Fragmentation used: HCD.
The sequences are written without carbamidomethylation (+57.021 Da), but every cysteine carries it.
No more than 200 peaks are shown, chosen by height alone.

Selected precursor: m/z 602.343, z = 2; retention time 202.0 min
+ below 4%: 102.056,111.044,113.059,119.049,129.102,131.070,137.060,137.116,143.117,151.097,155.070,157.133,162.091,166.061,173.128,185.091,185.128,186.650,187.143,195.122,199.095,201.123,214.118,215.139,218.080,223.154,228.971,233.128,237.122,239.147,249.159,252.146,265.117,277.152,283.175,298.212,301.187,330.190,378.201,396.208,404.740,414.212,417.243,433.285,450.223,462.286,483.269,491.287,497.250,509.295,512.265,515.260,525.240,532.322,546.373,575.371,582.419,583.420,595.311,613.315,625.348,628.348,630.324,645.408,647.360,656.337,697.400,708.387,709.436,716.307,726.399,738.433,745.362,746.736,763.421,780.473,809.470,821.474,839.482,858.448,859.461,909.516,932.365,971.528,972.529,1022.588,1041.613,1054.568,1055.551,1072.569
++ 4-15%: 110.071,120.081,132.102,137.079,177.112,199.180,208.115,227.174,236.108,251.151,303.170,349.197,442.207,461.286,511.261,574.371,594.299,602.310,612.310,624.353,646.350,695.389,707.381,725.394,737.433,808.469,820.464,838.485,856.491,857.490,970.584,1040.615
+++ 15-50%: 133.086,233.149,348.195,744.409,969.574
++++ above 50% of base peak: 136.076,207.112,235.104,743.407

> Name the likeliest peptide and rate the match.
YALLPHLYTL, probability 99%

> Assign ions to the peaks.
imm. H: 110.071
y1: 132.102
imm. Y: 136.076
imm. Y 13C: 137.079
int(AL-CO): 157.133
int(AL): 185.128
int(LL-CO): 199.180
a2: 207.112
a2 13C: 208.115
y2-H2O: 215.139
int(HL-CO): 223.154
int(LL): 227.174
y2: 233.149
b2: 235.104
b2 13C: 236.108
int(YT-CO): 237.122
int(LY-CO): 249.159
int(HL): 251.151
int(YT): 265.117
int(LY): 277.152
int(ALL): 298.212
b3: 348.195
b3 13C: 349.197
y3-H2O: 378.201
y3: 396.208
b7++: 404.740
int(HLY): 414.212
int(LLPH): 461.286
int(LLPH) 13C: 462.286
y4-H2O: 491.287
y4: 509.295
int(PHLY): 511.261
int(PHLY) 13C: 512.265
int(HLYT): 515.260
int(PHLYT): 612.310
int(PHLYT) 13C: 613.315
y5-H2O: 628.348
y5: 646.350
b6: 695.389
y6-H2O: 725.394
y6-H2O 13C: 726.399
y6: 743.407
y6 13C: 744.409
a7: 780.473
b7: 808.469
b7 13C: 809.470
y7-H2O: 838.485
y7-H2O 13C: 839.482
y7: 856.491
y7 13C: 857.490
y8: 969.574
y8 13C: 970.584
b8: 971.528
b8 13C: 972.529
y9-H2O: 1022.588
y9: 1040.615
y9 13C: 1041.613
b9-H2O: 1054.568
b9: 1072.569

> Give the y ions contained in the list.
y1, y2, y3, y4, y5, y6, y7, y8 and y9.

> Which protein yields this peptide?
Lysosomal alpha-glucosidase (GAA, P10253), residues 703 to 712.

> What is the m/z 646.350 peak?
m/z 646.350 is assigned as y5, that is, the last 5 residues (HLYTL), charge 1+.